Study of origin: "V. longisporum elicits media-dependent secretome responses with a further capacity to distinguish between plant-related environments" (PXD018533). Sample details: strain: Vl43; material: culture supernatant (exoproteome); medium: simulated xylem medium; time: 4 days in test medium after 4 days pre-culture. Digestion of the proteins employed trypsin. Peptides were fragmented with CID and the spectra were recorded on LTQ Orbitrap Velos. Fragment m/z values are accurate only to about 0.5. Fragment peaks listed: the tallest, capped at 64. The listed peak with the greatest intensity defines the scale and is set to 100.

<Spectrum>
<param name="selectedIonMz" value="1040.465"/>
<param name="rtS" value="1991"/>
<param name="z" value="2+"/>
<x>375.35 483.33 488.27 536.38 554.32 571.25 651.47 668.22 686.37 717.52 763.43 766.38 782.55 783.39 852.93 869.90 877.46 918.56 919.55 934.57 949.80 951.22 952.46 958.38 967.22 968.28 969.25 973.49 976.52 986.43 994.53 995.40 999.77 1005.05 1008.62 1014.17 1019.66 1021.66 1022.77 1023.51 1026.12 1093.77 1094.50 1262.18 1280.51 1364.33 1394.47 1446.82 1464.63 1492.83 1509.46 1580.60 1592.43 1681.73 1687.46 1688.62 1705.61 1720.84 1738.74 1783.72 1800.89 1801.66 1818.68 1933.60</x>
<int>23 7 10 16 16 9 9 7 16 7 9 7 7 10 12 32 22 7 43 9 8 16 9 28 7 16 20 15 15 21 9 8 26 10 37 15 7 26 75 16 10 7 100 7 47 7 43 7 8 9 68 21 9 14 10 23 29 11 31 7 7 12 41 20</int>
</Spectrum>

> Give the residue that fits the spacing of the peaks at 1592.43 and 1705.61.
Between the peaks lies a gap of 113.18, matching leucine or isoleucine (L/I), for which the residue mass is 113.08.

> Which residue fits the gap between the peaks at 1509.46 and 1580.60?
Subtraction gives 71.14, which matches the residue mass of alanine (A) (71.04).

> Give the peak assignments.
{"y3": 375.35, "b6-NH3": 483.33, "y4": 488.27, "b7-NH3": 554.32, "b7": 571.25, "b8-H2O": 668.22, "b8": 686.37, "y6": 763.43, "b9-NH3": 783.39, "y15(2+)": 869.90, "y7": 877.46, "y16(2+)": 919.55, "a10": 958.38, "b10-H2O": 968.28, "b10-NH3": 969.25, "y17(2+)": 976.52, "b10": 986.43, "y18(2+)": 1005.05, "y9": 1094.50, "y10": 1280.51, "y11": 1394.47, "b14": 1464.63, "y12": 1509.46, "y13": 1580.60, "b15": 1592.43, "y14": 1681.73, "b16-H2O": 1687.46, "b16-NH3": 1688.62, "b16": 1705.61, "y15": 1738.74, "b17-H2O": 1800.89, "b17-NH3": 1801.66, "b17": 1818.68, "b18": 1933.60}

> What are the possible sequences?
1) AGNVGTADNWGC[+57.0215]NM[+15.9949]QIIDK (confidence 0.99)